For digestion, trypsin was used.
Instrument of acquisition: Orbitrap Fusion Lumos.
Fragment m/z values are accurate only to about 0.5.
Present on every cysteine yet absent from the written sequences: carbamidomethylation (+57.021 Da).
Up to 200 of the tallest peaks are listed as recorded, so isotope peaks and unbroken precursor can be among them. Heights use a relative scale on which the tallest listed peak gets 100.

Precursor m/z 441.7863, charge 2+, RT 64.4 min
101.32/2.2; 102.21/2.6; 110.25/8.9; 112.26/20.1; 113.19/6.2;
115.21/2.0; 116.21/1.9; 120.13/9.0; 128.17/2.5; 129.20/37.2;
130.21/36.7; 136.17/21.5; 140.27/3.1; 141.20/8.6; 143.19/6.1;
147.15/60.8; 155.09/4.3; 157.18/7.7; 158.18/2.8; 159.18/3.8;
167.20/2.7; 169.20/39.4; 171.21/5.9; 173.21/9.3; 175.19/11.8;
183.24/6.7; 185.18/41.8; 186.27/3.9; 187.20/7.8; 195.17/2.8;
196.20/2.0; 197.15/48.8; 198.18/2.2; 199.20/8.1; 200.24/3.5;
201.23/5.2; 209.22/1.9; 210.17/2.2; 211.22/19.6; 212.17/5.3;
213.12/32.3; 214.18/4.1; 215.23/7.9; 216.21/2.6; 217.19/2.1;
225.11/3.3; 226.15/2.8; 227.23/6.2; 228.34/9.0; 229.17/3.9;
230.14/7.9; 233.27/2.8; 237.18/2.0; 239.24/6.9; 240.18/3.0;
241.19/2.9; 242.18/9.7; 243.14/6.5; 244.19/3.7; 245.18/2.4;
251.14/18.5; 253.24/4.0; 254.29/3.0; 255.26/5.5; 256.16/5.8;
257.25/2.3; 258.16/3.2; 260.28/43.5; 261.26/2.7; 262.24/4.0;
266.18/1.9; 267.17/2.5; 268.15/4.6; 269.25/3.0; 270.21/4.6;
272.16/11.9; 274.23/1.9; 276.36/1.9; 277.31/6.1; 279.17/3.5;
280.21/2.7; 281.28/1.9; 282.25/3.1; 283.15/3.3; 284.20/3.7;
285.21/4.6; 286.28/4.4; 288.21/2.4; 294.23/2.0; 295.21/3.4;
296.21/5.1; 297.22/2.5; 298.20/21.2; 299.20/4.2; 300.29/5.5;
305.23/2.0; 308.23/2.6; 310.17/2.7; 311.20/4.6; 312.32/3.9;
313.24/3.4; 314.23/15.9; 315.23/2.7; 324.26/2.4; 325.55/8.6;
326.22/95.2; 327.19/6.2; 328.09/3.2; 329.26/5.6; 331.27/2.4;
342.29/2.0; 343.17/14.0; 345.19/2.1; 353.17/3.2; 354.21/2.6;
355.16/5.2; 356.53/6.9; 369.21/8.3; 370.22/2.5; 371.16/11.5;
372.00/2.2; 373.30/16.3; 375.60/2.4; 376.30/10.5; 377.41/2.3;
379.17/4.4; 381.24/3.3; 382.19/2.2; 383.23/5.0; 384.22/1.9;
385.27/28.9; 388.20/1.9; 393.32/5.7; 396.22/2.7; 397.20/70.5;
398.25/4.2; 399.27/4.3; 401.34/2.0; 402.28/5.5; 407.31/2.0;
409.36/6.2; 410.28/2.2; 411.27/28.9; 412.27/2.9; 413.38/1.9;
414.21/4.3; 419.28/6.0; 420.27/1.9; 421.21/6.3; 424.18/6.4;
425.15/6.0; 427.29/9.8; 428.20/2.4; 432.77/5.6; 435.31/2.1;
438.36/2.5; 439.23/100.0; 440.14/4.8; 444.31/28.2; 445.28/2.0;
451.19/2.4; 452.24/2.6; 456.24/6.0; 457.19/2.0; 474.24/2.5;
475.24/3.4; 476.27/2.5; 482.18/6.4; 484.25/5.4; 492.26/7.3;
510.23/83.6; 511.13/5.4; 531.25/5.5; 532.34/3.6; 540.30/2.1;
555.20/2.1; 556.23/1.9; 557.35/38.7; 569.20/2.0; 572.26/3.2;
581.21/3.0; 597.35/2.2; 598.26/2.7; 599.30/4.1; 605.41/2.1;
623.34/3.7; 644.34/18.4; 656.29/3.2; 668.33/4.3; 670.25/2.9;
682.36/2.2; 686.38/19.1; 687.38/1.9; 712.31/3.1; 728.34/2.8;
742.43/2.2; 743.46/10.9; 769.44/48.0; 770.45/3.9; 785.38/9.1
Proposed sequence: IVLLAPEK - 0.99
Modified residues: none
Formula: C42H75N9O11
Precursor error: -0.6 ppm
Share of listed intensity explained: 37%
Cleavages seen: 6 of 7
Neutral mass: 881.558 Da
Stretches of unproven order: P6-E7
Peaks accounted for:
129.20 y1-H2O
147.15 y1
185.18 a2
213.12 b2
298.20 a3
326.22 b3
373.30 y3
385.27 y7++
427.29 y4-NH3
428.20 y4-NH3 isotope
439.23 b4
440.14 b4 isotope
444.31 y4
445.28 y4 isotope
510.23 b5
511.13 b5 isotope
557.35 y5
769.44 y7
770.45 y7 isotope